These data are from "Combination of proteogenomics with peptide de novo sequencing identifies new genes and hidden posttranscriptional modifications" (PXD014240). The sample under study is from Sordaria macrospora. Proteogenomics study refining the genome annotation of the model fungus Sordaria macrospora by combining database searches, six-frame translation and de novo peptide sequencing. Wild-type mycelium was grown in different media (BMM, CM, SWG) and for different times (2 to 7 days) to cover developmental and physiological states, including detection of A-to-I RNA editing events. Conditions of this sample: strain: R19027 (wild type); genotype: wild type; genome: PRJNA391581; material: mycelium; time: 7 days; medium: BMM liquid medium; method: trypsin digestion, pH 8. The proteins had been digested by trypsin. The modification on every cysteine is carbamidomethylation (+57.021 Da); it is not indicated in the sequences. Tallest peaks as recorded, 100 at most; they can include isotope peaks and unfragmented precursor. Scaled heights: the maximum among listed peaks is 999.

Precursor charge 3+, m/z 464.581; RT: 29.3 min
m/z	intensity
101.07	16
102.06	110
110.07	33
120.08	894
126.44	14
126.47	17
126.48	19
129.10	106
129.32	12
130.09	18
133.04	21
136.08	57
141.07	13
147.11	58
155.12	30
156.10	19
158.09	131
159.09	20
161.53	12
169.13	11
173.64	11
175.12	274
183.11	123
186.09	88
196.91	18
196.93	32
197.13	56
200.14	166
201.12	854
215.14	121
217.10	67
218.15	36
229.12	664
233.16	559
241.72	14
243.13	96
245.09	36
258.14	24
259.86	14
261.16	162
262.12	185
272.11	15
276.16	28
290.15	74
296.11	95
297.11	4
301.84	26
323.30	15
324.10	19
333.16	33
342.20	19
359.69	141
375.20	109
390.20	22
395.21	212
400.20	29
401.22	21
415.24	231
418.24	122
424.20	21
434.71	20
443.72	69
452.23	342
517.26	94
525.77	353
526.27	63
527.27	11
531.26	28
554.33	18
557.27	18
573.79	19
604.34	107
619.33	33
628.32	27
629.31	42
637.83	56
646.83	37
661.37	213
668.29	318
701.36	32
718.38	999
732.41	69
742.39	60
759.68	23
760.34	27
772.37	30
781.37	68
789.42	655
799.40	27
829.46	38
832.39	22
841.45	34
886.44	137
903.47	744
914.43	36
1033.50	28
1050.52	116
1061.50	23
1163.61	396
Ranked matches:
* VELFNAGGSVKDR (confidence 99%)
Mods: none
Calculated mass: 1390.7205 Da
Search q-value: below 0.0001
Source protein: Cystathionine beta-synthase (SMACR_09602, A0A8S8ZJL7)
Organism: Sordaria macrospora
Ions assigned: 718.38 y7; 120.08 imm(F); 201.12 a2; 903.47 y9; 229.12 b2; 789.42 y8; 233.16 int LF-CO; 1163.61 y11; 525.77 y10++; 452.23 y9++; 175.12 y1; 661.37 y6; 395.21 y8++; 262.12 int FN; 261.16 int LF; 359.69 y7++; 886.44 y9-NH3; 158.09 y1-NH3; 418.24 y3; 215.14 int EL-CO; 1050.52 y10; 102.06 imm(E); 375.20 int LFN; 604.34 y5; 243.13 int EL; 517.26 y10-NH3++; 186.09 int NA; 290.15 y2; 443.72 y9-NH3++; 637.83 y12-H2O++; 646.83 y12++; 333.16 int FNA; 701.36 y7-NH3; 1033.50 y10-NH3; 401.22 y3-NH3; 342.20 b3; 573.79 y11-NH3++